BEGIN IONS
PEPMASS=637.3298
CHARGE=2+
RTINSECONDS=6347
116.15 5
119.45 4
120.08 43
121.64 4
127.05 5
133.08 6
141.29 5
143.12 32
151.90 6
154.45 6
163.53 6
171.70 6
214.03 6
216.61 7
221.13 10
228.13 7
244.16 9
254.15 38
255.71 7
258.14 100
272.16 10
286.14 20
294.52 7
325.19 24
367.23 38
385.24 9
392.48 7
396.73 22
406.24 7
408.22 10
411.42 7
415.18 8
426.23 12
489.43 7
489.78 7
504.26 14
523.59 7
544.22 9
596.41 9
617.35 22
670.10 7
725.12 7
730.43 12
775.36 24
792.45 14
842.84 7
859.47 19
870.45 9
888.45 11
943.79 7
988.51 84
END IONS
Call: [+57.0215]-DIEEIIDELK [55%]; else D[+57.0215]IEEIIDELK [10%]
Fragment matches, taking the likeliest candidate: a2 258.14, b2 286.14, b3 415.18, y4 504.26, b4 544.22, y5 617.35, y6 730.43, y7 859.47, y8 988.51

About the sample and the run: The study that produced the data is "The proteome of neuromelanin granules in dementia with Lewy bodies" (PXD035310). The sample analysed here came from Homo sapiens. The peptides result from digestion with trypsin. Spectra from Orbitrap Fusion Lumos, fragmentation method HCD.